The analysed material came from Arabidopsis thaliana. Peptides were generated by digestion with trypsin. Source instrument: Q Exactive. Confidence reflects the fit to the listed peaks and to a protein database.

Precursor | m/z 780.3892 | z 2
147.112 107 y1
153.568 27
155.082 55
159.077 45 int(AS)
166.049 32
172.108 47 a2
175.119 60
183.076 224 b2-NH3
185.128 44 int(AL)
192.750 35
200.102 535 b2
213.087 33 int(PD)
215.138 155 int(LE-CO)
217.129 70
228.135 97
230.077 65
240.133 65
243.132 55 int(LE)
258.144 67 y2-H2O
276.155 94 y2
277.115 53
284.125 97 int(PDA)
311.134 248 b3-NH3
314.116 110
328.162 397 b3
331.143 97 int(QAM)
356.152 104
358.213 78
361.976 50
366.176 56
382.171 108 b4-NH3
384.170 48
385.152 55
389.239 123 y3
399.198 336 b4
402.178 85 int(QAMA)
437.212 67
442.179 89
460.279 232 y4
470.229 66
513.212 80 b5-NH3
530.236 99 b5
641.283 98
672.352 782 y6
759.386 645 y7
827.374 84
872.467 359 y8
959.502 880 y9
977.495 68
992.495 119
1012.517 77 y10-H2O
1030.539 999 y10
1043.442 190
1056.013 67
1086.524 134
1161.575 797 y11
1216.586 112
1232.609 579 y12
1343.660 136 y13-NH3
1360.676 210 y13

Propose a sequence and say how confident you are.
AQQAMASLSPDALEK, 0.99

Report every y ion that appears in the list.
y1, y2, y3, y4, y6, y7, y8, y9, y10, y11, y12 and y13.